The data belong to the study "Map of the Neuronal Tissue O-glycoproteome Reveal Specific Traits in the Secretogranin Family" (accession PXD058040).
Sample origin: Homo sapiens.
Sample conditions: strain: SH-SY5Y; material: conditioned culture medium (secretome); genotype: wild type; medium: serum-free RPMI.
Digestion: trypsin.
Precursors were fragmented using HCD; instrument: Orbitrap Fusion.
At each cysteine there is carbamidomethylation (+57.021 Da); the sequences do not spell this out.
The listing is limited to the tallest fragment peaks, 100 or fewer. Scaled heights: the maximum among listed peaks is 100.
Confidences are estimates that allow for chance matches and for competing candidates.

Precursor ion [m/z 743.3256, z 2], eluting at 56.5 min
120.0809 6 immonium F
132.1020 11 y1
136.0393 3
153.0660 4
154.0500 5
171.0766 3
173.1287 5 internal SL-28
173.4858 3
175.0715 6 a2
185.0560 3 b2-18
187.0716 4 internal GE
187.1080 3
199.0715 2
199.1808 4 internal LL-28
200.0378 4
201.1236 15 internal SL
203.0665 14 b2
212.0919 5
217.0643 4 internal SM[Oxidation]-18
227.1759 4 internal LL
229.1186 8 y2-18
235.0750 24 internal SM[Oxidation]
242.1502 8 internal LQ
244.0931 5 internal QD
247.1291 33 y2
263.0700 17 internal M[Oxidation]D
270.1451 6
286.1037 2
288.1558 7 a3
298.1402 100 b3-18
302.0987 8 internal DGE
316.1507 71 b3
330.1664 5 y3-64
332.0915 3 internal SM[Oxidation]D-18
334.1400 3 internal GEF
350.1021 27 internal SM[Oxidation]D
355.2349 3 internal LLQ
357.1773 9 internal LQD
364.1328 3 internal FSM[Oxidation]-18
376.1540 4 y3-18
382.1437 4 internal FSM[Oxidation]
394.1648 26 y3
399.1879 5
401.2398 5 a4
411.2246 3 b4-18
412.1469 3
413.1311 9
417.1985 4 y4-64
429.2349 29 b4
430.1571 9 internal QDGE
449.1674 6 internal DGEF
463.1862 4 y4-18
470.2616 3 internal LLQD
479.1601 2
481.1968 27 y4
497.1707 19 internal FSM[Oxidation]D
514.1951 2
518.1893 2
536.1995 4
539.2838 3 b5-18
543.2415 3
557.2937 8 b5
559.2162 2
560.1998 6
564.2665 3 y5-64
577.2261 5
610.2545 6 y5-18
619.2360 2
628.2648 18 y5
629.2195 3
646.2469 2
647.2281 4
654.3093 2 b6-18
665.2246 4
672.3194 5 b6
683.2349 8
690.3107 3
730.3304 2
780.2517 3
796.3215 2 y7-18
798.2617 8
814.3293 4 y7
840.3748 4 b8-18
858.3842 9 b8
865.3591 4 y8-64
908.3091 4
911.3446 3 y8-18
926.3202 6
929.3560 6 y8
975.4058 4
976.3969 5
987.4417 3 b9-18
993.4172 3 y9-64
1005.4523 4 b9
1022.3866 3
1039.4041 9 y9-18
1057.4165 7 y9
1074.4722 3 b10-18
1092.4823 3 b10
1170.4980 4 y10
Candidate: DSLLQDGEFSM[Oxidation]DL
ID confidence: 99%
Precursor error: +1.7 ppm | Bonds covered: 10 of 12 | From protein: Profilin-1 (PFN1, P07737) | Location: 76-88 | Organism: Homo sapiens | Precursor neutral mass: 1484.637 Da | Specificity: one end was not made by the enzyme | Order not shown by the fragments: D1-S2, G7-E8